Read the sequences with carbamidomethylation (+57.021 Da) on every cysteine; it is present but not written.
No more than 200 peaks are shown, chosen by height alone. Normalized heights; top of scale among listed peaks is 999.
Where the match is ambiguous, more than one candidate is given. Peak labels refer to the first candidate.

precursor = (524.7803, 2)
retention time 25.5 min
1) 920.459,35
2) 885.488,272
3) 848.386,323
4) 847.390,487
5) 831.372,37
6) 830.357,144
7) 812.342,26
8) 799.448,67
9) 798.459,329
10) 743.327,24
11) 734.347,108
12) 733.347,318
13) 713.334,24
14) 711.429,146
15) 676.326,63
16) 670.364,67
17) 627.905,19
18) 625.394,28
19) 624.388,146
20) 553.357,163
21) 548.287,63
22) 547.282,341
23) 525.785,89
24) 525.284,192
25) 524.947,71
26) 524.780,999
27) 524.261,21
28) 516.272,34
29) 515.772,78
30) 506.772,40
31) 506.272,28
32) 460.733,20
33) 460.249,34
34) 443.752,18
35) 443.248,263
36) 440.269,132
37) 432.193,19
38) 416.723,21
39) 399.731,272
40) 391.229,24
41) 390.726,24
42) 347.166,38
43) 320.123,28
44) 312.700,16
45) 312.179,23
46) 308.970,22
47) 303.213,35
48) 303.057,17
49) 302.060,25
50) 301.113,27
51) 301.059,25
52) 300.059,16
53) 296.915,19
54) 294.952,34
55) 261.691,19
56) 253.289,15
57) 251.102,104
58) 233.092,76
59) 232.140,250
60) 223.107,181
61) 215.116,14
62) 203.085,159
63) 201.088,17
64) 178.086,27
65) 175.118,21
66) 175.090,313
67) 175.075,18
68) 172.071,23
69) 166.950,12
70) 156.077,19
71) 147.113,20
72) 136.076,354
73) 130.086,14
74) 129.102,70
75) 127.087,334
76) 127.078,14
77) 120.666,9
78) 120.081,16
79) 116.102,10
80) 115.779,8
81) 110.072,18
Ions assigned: y1 at 147.113, y2 at 303.213, y3 at 440.269, y4 at 553.357, y5 at 624.388, y5++ at 312.700, y6 at 711.429, y7 at 798.459, y7++ at 399.731, y8 at 885.488, y8++ at 443.248, b2 at 251.102, y1-H2O at 129.102, y1-NH3 at 130.086, y7-H2O++ at 390.726, b2-H2O at 233.092, b3-H2O at 320.123, a2 at 223.107, parent-H2O++ at 515.772, parent++ at 524.780, immonium H at 110.072, immonium Y at 136.076, y7-H2O++ isotope at 391.229, y8++ isotope at 443.752, parent-H2O++ isotope at 516.272, parent++ isotope at 525.284, parent++ 2nd isotope at 525.785, y5 isotope at 625.394
Candidate: YSSSAIHRK - 99%
PTMs: none | Elemental formula: C45H73N15O14 | Backbone bonds with an ion: 8 of 8 | From protein: FERM domain-containing protein 6 (FRMD6, Q96NE9) | Location: 412-420 | Residues whose order the peaks leave open: none

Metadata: Species of origin: Homo sapiens. Fragmentation by HCD.